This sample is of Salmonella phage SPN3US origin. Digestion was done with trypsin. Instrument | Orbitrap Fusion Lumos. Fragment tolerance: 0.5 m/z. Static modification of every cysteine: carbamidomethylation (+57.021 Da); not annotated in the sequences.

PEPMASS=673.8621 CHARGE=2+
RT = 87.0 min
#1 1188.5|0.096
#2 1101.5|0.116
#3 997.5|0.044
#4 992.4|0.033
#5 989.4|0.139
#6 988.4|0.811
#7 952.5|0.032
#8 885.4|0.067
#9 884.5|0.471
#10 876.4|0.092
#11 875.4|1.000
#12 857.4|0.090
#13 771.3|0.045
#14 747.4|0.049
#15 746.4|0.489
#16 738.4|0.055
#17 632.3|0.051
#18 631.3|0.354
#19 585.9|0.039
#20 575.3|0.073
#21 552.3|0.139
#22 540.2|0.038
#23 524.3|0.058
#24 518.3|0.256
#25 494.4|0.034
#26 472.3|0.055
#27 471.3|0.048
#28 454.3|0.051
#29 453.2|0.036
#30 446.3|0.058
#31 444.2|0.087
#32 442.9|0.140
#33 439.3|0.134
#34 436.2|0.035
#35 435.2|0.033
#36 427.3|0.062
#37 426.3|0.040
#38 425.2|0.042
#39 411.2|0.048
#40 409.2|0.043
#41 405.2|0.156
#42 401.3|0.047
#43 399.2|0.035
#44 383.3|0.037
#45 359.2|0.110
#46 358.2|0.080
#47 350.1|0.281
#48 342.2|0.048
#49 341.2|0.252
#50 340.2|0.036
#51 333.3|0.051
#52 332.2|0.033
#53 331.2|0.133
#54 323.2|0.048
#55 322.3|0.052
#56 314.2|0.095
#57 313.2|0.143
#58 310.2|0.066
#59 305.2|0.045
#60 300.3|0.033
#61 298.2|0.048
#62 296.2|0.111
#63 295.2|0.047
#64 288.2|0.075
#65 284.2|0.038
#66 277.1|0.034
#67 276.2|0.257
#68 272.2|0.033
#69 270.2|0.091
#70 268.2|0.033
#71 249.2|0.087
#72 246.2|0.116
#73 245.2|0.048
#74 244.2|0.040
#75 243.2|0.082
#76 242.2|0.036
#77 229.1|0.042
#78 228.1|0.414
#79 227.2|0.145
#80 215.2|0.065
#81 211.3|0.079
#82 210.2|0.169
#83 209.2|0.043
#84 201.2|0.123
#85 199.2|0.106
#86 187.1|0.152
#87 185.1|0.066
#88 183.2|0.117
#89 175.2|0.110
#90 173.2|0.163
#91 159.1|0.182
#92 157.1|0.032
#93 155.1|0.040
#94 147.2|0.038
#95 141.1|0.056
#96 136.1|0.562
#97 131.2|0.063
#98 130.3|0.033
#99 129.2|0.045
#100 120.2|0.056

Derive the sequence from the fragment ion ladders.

Precursor m/z 673.8621 at 2+ works out to 1345.710 Da neutral mass.

Here is the y series, read from the C-terminus and starting from water plus a proton (19.018):
y1 175.2: +156.2 = R
y2 276.2: +101.0 = T
y3 405.2: +129.0 = E
y4 518.3: +113.1 = L/I
y5 631.3: +113.0 = L/I
y6 746.4: +115.1 = D
y7 875.4: +129.0 = E
y8 988.4: +113.0 = L/I
y9 1101.5: +113.1 = L/I
y10 1188.5: +87.0 = S
Step from the last y ion to MH+: 158.2 = a gap (could be A + S, or G + T, in either order)

b ladder as read from the N-terminus, with a proton (1.007) as the base:
b2 159.1: +158.1 = a gap (could be A + S, or G + T, in either order)
b3 246.2: +87.1 = S
b4 359.2: +113.0 = L/I
b5 472.3: +113.1 = L/I

These singly charged ions give only part of the sequence: {158.1}SLLEDLLETR. L stands for leucine or isoleucine, which have the same mass.

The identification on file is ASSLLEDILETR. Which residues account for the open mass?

Gap 158.1 -> AS (158.069)
Total: 1345.709 Da calculated, 1345.710 Da from the precursor.

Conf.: 99%
Ions assigned: y7 at 875.4 | y8 at 988.4 | y6 at 746.4 | b3-H2O at 228.1 | y5 at 631.3 | y2 at 276.2 | y4 at 518.3 | b4-H2O at 341.2 | b2 at 159.1 | y3 at 405.2 | y8 isotope at 989.4 | a4 at 331.2 | b3 at 246.2 | y9 at 1101.5 | y1 at 175.2 | b4 at 359.2 | y10 at 1188.5 | y7 isotope at 876.4 | y7-H2O at 857.4 | a5 at 444.2 | b2-H2O at 141.1 | b5 at 472.3 | y5 isotope at 632.3 | b5-H2O at 454.3 | y6 isotope at 747.4 | y1-H2O at 157.1